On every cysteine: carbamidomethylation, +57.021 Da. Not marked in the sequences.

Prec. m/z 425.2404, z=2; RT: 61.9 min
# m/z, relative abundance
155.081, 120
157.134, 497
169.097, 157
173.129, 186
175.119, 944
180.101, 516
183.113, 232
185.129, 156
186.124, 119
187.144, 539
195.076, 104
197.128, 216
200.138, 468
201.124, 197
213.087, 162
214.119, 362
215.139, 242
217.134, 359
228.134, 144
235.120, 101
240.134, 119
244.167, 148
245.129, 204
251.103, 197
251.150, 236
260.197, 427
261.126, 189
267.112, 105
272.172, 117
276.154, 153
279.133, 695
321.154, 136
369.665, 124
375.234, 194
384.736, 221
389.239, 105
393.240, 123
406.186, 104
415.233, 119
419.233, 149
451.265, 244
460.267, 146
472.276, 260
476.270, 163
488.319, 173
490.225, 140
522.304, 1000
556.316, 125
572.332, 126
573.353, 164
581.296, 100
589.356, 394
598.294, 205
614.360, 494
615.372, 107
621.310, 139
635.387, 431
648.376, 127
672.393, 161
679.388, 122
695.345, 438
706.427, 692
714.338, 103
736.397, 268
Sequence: LM[Oxidation]LSIEK
ID confidence: high, 90%
Next best: -
Backbone bonds with an ion: 5 of 6
Taxon: Aquifex aeolicus
Neutral mass: 848.466 Da
Residues whose order the peaks leave open: E6-K7
Interpreted peaks:
y5 589.356
y6 736.397
b2-CH4SO 197.128
b2 261.126
y4 476.270
y6-CH4SO 672.393
y2 276.154
y5-NH3 572.332
b5-H2O 556.316
p-CH4SO²⁺ 393.240
y3 389.239
Further peaks fit a co-eluting peptide: AAALALYR (2+, m/z 424.75): y1 175.119, b3 214.119, y3 451.265, y4 522.304, y5 635.387, y6 706.427

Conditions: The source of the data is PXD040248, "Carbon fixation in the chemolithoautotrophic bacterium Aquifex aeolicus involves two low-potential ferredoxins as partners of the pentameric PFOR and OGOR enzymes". Source species: Aquifex aeolicus. Sample conditions: strain: VF5; material: cells; medium: SME mineral medium with thiosulfate under H2/CO2; time: late exponential phase; extract: total protein extract (5% SDS), S-Trap digestion. Digestion protease: trypsin. Spectra were acquired by HCD fragmentation; the instrument was Q Exactive.